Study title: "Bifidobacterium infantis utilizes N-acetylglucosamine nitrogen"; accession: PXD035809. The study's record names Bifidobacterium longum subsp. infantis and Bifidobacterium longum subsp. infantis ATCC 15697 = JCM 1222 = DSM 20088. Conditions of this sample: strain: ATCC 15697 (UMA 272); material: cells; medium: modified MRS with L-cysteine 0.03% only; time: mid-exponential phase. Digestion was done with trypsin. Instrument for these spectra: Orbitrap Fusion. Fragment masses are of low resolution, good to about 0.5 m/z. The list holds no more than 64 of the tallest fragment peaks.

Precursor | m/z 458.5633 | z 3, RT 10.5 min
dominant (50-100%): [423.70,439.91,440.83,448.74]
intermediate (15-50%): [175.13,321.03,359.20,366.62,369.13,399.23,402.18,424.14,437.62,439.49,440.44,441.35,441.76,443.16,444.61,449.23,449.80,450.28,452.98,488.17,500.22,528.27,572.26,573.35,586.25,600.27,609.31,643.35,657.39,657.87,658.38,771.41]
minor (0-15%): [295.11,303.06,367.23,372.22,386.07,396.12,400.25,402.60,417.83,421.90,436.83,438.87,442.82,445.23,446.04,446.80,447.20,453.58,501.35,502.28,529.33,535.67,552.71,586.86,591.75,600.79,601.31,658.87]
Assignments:
- y_1, 175.13
- y_5²⁺, 359.20
- y_6²⁺, 423.70
- y_7²⁺, 488.17
- y_8²⁺, 552.71
- y_8³⁺, 369.13
- y_9²⁺, 609.31
- b_3, 399.23
- b_4, 528.27
- b_5, 657.39
- b_8²⁺, 535.67
- b_9²⁺ or y_9-H2O²⁺, 600.27
- precursor-H2O³⁺, 452.98
- b_4 13C, 529.33
Best candidate: RIEEEQERER (confident)
PTMs: none
Error: -1.0 ppm
Cleavages seen: 7 of 9
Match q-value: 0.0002
Taxon: Bifidobacterium longum
Stretches of unproven order: Q6-R8